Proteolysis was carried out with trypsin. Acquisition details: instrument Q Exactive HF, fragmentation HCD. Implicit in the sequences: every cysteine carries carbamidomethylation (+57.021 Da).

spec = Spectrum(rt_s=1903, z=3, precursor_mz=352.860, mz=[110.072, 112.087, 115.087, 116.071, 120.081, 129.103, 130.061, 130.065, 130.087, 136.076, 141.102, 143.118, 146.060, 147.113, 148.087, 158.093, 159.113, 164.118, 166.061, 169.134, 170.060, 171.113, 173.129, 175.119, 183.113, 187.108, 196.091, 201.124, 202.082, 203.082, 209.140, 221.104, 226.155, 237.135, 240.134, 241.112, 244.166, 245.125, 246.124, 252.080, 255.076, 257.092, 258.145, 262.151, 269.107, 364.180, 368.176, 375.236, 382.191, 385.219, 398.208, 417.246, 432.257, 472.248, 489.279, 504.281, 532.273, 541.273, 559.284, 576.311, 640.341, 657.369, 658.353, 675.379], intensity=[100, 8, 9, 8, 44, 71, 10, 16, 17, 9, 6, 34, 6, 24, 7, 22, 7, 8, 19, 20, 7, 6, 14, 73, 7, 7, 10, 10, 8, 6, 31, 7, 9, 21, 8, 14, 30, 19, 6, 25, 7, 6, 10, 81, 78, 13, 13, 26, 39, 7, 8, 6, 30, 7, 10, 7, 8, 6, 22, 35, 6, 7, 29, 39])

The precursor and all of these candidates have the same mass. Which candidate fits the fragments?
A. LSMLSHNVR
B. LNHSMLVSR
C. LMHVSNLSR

C fits best.

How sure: high, 99%
Peak annotations: 175.119 = y1 +R | 262.151 = y2 +S | 375.236 = y3 +L | 489.279 = y4 +N | 576.311 = y5 +S | 675.379 = y6 +V | 472.248 = y8^2+ +MH | 382.191 = b3 +LMH | 158.093 = y1-17 | 245.125 = y2-17 | 559.284 = y5-17 | 657.369 = y6-18 | 658.353 = y6-17 | 364.180 = b3-18 | 159.113 = int VS-28 | 173.129 = int LS-28 | 183.113 = int LS-18 | 187.108 = int VS | 201.124 = int LS | 202.082 = int SN | 209.140 = int HV-28 | 237.135 = int HV | 241.112 = int MH-28 | 269.107 = int MH | 368.176 = int MHV | 110.072 = imm. H | 112.087 = imm. R-17